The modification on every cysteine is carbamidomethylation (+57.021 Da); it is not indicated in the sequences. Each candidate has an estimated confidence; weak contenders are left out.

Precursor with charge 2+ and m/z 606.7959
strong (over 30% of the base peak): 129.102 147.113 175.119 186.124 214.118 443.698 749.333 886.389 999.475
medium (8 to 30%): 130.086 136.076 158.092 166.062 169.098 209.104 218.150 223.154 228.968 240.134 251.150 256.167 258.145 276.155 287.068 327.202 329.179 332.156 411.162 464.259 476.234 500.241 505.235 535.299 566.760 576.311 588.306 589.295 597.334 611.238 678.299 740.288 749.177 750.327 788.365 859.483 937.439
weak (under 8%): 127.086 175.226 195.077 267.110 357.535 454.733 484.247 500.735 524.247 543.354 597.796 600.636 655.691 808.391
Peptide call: NVIHASDAEEK
Probability correct: 0.99
Modifications: none
Chemical formula: C50H81N15O20
Calculated mass: 1211.5782 Da
Explained intensity: 65%
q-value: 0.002
Precursor neutral mass: 1211.577 Da
Fragment ions: 129.10 [y1-H2O+] | 130.09 [y1-NH3+] | 147.11 [y1+] | 186.12 [a2+] | 209.10 [int HA] | 214.12 [b2+] | 223.15 [int IH-CO] | 251.15 [int IH] | 258.15 [y2-H2O+] | 276.16 [y2+] | 327.20 [b3+] | 411.16 [int HASD] | 443.70 [y8++] | 464.26 [b4+] | 476.23 [y4+] | 500.24 [y9++] | 535.30 [b5+] | 597.80 [prec-H2O++] | 678.30 [y6+] | 749.33 [y7+] | 808.39 [b8+] | 886.39 [y8+] | 937.44 [b9+] | 999.48 [y9+]

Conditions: Experimental condition: organism: Metallosphaera javensis and Candidatus Micrarchaeota ARM-1; material: whole cells; treatment: co-culture with symbiont ARM-1. Protease: trypsin. Fragmentation was carried out by HCD, with Orbitrap Exploris 480 as the instrument.